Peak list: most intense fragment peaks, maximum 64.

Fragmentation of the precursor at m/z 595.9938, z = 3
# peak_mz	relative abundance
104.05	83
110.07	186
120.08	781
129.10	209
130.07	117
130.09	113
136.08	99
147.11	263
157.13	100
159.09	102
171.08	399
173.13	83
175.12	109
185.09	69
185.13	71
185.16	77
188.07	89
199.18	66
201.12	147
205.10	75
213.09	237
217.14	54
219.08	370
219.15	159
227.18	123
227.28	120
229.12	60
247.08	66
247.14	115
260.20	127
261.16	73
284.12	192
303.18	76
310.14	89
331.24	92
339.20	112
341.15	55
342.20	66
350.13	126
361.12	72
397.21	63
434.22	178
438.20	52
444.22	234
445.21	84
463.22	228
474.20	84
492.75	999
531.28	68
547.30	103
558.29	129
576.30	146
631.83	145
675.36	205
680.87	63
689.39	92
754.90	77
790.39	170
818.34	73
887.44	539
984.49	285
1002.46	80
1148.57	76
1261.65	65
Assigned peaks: y1 +R 175.12; y3 +GA 303.18; y4 +M 434.22; y5 +I 547.30; y6 +Q 675.36; y7 +D 790.39; y8 +P 887.44; y8++ 444.22; y9 +P 984.49; y9++ 492.75; b2 +LS 201.12; b4 +FD 463.22; b5 +I 576.30; b6 +L 689.39; b4-H2O 445.21; b5-H2O 558.29; a2 173.13; PD-CO internal 185.09; IL-CO internal 199.18; PD internal 213.09; IL internal 227.18; DI internal 229.12; PPD internal 310.14; PDQ internal 341.15; DIL internal 342.20; SFD internal 350.13; PPDQ internal 438.20; immonium M 104.05; immonium F 120.08
Interpretation: LSFDILIPPDQIMGAR, very high
Modified residues: none | Chemical formula: C81H132N20O23S | Mass error: +5.6 ppm | Intensity explained: 57% | Bond coverage: 12 of 15 | Residues whose order the peaks leave open: L1-S2, F3-D4, G14-A15

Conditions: The protease used was trypsin. Fragmentation mode: HCD.